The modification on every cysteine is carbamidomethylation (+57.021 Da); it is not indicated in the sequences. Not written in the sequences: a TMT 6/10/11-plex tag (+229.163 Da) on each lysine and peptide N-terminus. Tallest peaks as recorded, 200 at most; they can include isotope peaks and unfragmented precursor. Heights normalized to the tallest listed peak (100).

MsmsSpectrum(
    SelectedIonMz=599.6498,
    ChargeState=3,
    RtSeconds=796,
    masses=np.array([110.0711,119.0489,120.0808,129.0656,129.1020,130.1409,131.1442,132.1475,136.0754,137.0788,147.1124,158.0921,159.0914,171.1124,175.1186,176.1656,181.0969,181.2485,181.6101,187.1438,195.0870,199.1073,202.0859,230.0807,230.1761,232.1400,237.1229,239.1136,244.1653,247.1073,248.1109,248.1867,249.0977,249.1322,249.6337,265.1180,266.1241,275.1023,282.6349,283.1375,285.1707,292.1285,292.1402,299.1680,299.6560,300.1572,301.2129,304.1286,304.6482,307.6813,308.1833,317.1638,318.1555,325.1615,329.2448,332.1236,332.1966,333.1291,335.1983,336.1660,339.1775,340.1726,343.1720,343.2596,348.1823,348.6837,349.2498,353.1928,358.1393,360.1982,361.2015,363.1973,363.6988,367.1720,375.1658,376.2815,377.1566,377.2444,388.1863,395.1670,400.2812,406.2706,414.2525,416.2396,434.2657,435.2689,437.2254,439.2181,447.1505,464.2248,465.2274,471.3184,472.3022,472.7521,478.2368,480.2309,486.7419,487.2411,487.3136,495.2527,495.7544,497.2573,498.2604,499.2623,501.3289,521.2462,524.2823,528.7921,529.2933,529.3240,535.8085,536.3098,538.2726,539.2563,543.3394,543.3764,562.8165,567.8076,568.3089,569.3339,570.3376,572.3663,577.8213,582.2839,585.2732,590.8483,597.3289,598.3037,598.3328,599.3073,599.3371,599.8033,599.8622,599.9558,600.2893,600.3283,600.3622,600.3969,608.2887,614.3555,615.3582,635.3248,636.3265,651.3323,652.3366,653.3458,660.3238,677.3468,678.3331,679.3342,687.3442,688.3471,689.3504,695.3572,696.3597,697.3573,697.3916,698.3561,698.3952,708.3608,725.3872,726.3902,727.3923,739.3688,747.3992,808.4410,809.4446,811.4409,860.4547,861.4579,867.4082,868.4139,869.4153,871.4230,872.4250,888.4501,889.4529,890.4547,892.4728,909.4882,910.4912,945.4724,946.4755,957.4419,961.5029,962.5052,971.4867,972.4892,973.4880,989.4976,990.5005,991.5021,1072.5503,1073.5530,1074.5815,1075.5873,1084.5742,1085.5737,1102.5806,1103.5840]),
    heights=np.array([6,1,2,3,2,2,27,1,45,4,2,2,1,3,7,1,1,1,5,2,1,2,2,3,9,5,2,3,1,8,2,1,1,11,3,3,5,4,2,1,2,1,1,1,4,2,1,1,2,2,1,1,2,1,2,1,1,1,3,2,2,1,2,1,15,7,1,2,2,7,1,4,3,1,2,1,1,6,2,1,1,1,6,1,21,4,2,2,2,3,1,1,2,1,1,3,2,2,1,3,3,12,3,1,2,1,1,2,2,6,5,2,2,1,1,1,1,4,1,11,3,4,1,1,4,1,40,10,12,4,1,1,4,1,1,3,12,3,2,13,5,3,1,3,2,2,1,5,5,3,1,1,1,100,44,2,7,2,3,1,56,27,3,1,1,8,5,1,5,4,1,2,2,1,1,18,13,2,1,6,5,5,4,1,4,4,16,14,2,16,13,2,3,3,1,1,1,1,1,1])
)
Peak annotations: 110.0711 -> Imm-H; 120.0808 -> Imm-F; 130.1409 -> tag reporter; 131.1442 -> tag reporter; 132.1475 -> tag reporter isotope; 136.0754 -> Imm-Y; 137.0788 -> Imm-Y isotope; 158.0921 -> y1-17; 171.1124 -> int. PT-28; 175.1186 -> y1; 181.0969 -> int. PT-18; 199.1073 -> int. PT; 232.1400 -> y2; 237.1229 -> int. YT-28; 239.1136 -> int. TH; 247.1073 -> int. YT-18; 248.1109 -> int. YT-18 isotope; 249.1322 -> y4(2+); 249.6337 -> y4(2+) isotope; 265.1180 -> int. YT; 266.1241 -> int. HQ; 292.1285 -> int. YQ; 299.6560 -> y5(2+); 300.1572 -> y5(2+) isotope; 318.1555 -> int. PTH-18; 336.1660 -> int. PTH; 339.1775 -> y6-18(2+); 343.1720 -> y3-17; 348.1823 -> y6(2+); 348.6837 -> y6(2+) isotope; 360.1982 -> y3; 361.2015 -> y3 isotope; 367.1720 -> int. THQ; 464.2248 -> int. PTHQ; 465.2274 -> int. PTHQ isotope; 480.2309 -> y4-17; 497.2573 -> y4; 498.2604 -> y4 isotope; 499.2623 -> y4 2nd isotope; 521.2462 -> int. PTHQG; 677.3468 -> y6-18; 678.3331 -> y6-17; 679.3342 -> y6-17 isotope; 695.3572 -> y6; 696.3597 -> y6 isotope; 697.3573 -> y6 2nd isotope; 708.3608 -> b4-17; 725.3872 -> b4; 726.3902 -> b4 isotope; 727.3923 -> b4 2nd isotope; 808.4410 -> y7; 809.4446 -> y7 isotope; 860.4547 -> a5; 861.4579 -> a5 isotope; 871.4230 -> b5-17; 872.4250 -> b5-17 isotope; 888.4501 -> b5; 889.4529 -> b5 isotope; 890.4547 -> b5 2nd isotope; 909.4882 -> y8; 910.4912 -> y8 isotope; 961.5029 -> a6; 962.5052 -> a6 isotope; 971.4867 -> b6-18; 972.4892 -> b6-18 isotope; 973.4880 -> b6-18 2nd isotope; 989.4976 -> b6; 990.5005 -> b6 isotope; 991.5021 -> b6 2nd isotope; 1072.5503 -> y9; 1073.5530 -> y9 isotope; 1074.5815 -> a7; 1075.5873 -> a7 isotope; 1084.5742 -> b7-18; 1085.5737 -> b7-18 isotope; 1102.5806 -> b7; 1103.5840 -> b7 isotope
Ranking: {"FGYQYTIPTHQGR": 0.99}
Formula: C80[13C]4H122N21[15N]O22 | Theoretical neutral mass: 1795.9209 Da | Share of listed intensity explained: 63% | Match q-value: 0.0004 | From protein: Tryptophanase (tnaA, Q8XB34) | Protein positions: 91-103 | Protein's organism: Escherichia coli

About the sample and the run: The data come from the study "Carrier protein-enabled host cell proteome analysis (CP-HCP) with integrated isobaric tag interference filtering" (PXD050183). Organism: Escherichia coli. Sample details: strain: DH5-alpha; material: cell lysate digest; medium: LB broth. Protease for the digest: trypsin. Acquisition: HCD on Orbitrap Fusion.